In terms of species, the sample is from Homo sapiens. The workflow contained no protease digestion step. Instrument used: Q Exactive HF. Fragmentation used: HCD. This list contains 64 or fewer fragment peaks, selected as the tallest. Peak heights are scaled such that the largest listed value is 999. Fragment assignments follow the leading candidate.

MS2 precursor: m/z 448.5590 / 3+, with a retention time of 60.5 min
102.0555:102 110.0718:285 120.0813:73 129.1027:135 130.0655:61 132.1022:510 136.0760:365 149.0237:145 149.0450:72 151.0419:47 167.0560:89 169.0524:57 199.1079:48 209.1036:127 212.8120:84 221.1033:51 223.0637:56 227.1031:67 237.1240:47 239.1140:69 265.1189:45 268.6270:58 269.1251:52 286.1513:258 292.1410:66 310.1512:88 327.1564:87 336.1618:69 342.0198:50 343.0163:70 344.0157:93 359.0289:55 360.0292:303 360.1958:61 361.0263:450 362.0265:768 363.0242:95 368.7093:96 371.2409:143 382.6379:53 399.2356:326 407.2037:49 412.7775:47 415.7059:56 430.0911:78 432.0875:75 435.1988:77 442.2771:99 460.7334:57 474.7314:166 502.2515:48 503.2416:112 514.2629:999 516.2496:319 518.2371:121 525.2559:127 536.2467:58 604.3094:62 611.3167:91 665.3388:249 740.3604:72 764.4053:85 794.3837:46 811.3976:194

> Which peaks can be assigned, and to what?
102.0555: immonium E, 110.0718: immonium H, 132.1022: y1, 136.0760: immonium Y, 199.1079: PE-CO internal, 209.1036: AH internal, 221.1033: HT-H2O internal, 227.1031: PE internal, 237.1240: TY-CO internal, 239.1140: HT internal, 265.1189: TY internal, 269.1251: b2-NH3, 286.1513: b2, 292.1410: AHT-H2O internal, 310.1512: AHT internal, 371.2409: a3, 399.2356: b3, 415.7059: y7²⁺, 435.1988: PEAH internal, 474.7314: b8²⁺, 514.2629: b4, 516.2496: b9-H2O²⁺, 525.2559: b9²⁺, 536.2467: PEAHT internal, 604.3094: y5, 611.3167: b5, 740.3604: b6, 811.3976: b7

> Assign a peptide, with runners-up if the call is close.
RELDPEAHTYI 99%